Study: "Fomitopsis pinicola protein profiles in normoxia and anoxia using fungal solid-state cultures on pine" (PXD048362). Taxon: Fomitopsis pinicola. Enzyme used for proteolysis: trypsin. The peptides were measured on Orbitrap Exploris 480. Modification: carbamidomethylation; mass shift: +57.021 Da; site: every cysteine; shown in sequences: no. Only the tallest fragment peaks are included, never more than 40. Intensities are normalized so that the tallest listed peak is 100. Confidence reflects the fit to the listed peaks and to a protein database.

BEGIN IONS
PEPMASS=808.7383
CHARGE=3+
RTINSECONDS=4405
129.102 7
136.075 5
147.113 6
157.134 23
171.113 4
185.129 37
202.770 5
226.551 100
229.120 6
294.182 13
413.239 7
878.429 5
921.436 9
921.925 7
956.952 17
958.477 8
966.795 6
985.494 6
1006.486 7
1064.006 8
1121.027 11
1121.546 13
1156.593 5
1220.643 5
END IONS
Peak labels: y1 at 147.113 | y2 at 294.182 | y8 at 985.494 | y15^2+ at 921.436 | y16^2+ at 956.952 | y17^2+ at 1006.486 | y18^2+ at 1064.006 | b2 at 185.129 | b4 at 413.239 | y1-H2O at 129.102 | a2 at 157.134 | int. VA at 171.113 | int. LD at 229.120 | imm Y at 136.075
Peptide matches:
1. IALDVASSEFYKDGKYDLDFK (fairly high)
Theoretical neutral mass: 2423.1897 Da; Precursor mass error: +1.4 ppm; Explained intensity: 49%; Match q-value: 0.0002; Order taken from the database: I1-A2, S7-D13, G14-D19